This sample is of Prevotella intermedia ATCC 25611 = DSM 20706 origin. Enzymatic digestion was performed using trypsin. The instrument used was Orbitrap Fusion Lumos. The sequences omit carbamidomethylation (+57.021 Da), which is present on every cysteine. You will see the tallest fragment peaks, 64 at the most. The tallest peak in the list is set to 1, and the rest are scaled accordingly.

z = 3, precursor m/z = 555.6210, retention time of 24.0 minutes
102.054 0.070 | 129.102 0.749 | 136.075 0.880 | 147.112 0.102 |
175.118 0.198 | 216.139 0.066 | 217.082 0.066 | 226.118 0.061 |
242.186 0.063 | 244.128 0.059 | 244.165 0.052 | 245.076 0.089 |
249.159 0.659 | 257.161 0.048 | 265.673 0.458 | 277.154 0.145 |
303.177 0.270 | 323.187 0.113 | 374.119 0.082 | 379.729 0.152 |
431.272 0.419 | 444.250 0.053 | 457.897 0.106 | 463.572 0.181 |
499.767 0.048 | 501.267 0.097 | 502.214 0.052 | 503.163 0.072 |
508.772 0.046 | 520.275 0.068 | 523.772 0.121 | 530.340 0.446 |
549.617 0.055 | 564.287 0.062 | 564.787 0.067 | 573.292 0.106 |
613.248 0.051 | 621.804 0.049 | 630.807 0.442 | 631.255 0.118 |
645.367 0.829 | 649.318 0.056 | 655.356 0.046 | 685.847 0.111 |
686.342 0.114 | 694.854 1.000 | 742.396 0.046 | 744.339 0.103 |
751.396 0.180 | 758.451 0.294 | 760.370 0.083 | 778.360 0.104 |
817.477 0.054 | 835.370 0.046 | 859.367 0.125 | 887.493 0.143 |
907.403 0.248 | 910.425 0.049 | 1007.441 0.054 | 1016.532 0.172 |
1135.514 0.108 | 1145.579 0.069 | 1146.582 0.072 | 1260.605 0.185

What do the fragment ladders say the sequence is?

Neutral mass 1663.841 Da (precursor m/z 555.6210, 3+).

y ions in order from the C-terminus, measured from water plus a proton (19.018):
y1 175.118: +156.100 = R
y2 303.177: +128.059 = Q
y3 431.272: +128.095 = K
y4 530.340: +99.068 = V
y5 645.367: +115.027 = D
y6 758.451: +113.084 = L/I
y7 887.493: +129.042 = E
y8 1016.532: +129.039 = E
y9 1145.579: +129.047 = E
y10 1260.605: +115.026 = D
From the final y ion to the whole peptide (MH+): 404.24 = an open gap

b ladder (N-terminus first), start = proton (1.007):
b2 277.154: +276.147 = a gap that could be L/I + Y
b4 520.275: +243.121 = a gap that could be D + K, or R + S
b5 649.318: +129.043 = E
b6 778.360: +129.042 = E
b7 907.403: +129.043 = E
b9 1135.514: +228.111 = a gap that could be D + L/I, or E + V, or M + P

b 277.154 plus y 1260.605 differs from the neutral mass plus two protons by 128.10 = K

These steps get as far as [276.147 Da]KDEEELDVKQR, leaving the gaps open. L = Leu or Ile.

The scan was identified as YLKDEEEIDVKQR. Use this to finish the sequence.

Gap 276.147 -> YL (276.147)
Calculated mass 1663.842 Da; observed 1663.841 Da.

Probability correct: 99%
What each peak is: y1 (175.118) | y2 (303.177) | y3 (431.272) | y3^2 (216.139) | y4 (530.340) | y4^2 (265.673) | y5 (645.367) | y5^2 (323.187) | y6 (758.451) | y6^2 (379.729) | y7 (887.493) | y7^2 (444.250) | y8 (1016.532) | y8^2 (508.772) | y9 (1145.579) | y9^2 (573.292) | y10 (1260.605) | y10^2 (630.807) | y11^2 (694.854) | y11^3 (463.572) | y12^2 (751.396) | y12^3 (501.267) | b2 (277.154) | b4 (520.275) | b5 (649.318) | b6 (778.360) | b7 (907.403) | b9 (1135.514) | y4-NH3^2 (257.161) | y8-H2O^2 (499.767) | y9-H2O^2 (564.287) | y10-H2O^2 (621.804) | y11-H2O^2 (685.847) | y11-NH3^2 (686.342) | y12-H2O^2 (742.396) | a2 (249.159) | precursor-H2O^3 (549.617) | internal DE-CO (217.082) | internal LK (242.186) | internal KD (244.128) | internal DE (245.076) | internal DEE (374.119) | internal KDEE (502.214) | internal DEEE (503.163) | Imm-E (102.054) | Imm-Y (136.075) | y9-H2O^2 M+1 (564.787) | y9 M+1 (1146.582)